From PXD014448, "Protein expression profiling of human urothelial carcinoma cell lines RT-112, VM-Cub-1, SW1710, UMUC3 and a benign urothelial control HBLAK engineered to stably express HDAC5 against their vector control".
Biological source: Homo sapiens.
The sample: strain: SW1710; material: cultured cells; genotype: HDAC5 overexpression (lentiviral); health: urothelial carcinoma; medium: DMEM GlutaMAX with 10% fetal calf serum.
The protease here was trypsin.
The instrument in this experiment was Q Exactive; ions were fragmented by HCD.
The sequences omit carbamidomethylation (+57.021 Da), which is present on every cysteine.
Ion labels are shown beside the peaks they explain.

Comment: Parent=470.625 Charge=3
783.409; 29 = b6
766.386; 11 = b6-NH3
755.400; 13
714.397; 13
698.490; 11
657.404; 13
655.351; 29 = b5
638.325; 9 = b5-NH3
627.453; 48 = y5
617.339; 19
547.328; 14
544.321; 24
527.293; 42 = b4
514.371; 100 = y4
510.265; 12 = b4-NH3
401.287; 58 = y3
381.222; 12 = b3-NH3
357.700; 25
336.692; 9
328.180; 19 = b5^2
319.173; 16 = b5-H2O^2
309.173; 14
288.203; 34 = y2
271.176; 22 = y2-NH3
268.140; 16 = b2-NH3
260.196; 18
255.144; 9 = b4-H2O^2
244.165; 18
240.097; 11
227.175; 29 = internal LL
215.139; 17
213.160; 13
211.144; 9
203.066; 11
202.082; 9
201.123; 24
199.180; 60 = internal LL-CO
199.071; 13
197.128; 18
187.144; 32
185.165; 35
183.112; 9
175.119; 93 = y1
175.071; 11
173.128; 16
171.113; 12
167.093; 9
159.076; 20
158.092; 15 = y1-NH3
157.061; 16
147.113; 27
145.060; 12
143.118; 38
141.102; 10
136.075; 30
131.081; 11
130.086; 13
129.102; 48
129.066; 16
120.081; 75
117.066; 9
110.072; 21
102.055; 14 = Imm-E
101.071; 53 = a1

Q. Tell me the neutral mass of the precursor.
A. Taking the proton mass 1.00728 off the m/z and then multiplying by 3 gives 1408.853 Da.

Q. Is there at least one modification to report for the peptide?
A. No, none to report.

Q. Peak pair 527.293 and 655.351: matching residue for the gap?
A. Gap 128.058: glutamine (Q), residue mass 128.059.

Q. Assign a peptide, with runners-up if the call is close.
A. QRLEQQLLILR
Probability: 0.99

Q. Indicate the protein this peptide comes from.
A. Histone deacetylase 5 (HDAC5, Q9UQL6), residues 158 to 168.

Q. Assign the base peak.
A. The signal at m/z 514.371 corresponds to y4, namely the last 4 residues (LILR), charge 1+.

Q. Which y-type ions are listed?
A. y1, y2, y3, y4 and y5.

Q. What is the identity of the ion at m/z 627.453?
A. The identity of the m/z 627.453 peak is y5: the last 5 residues (LLILR), charge 1+.